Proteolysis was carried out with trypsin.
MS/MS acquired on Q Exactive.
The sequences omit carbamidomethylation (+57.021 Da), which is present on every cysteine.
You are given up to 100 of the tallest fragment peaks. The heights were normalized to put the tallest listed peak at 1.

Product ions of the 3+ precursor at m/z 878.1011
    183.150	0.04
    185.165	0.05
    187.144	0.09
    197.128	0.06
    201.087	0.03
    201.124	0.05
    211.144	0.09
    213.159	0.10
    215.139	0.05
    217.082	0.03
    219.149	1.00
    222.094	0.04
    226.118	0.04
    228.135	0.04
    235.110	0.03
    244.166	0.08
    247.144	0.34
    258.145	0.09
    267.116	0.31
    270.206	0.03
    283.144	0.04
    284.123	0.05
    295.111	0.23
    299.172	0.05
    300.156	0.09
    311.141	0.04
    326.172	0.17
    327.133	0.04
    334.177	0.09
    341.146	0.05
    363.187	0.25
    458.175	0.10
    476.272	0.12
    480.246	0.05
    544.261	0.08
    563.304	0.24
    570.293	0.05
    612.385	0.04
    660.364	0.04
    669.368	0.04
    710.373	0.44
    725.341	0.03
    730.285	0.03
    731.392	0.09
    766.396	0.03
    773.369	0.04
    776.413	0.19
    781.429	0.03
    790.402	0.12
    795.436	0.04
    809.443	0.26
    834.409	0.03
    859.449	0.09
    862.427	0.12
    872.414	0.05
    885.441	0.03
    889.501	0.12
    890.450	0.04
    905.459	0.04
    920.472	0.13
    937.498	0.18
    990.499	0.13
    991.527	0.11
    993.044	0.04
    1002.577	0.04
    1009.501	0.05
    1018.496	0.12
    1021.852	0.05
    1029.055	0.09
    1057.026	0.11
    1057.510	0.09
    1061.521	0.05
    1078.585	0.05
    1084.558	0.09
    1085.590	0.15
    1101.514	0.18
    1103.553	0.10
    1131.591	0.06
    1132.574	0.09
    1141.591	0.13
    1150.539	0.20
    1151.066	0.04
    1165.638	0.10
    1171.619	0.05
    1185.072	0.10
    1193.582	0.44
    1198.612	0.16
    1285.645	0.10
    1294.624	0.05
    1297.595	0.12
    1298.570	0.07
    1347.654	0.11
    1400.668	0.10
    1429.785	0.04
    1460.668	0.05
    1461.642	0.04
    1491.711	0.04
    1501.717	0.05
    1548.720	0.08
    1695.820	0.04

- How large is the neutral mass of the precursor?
  2631.281 Da, where the mass equals 3 times (m/z − 1.00728).

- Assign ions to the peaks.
  363.19: y3 +SEK
476.27: y4 +L
563.30: y5 +S
710.37: y6 +F
809.44: y7 +V
937.50: y8 +Q
1141.59: y10 +GF
1198.61: y11 +G
1285.65: y12 +S
1400.67: y13 +D
1501.72: y14 +T
1057.03: y19++
1193.58: y21++ +SW
247.14: b2 +FV
334.18: b3 +S
790.40: b6 +WNR
1018.50: b8 +PM
1347.65: b11 +LTD
1491.71: b13 +SG
1548.72: b14 +G
258.15: y2-H2O
920.47: y8-NH3
1185.07: y21-NH3++
773.37: b6-NH3
219.15: a2
990.50: a8
187.14: internal-LT-CO
197.13: internal-LT-H2O
201.12: internal-SL
215.14: internal-LT
217.08: internal-TD
228.14: internal-QV
235.11: internal-FS
544.26: internal-SWNR

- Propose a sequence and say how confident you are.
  {"FVSWNRPMLTDSGGFQVFSLSEK": "99%"}

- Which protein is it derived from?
  Queuine tRNA-ribosyltransferase (tgt, A0A7Y4IM07), residues 104 to 126.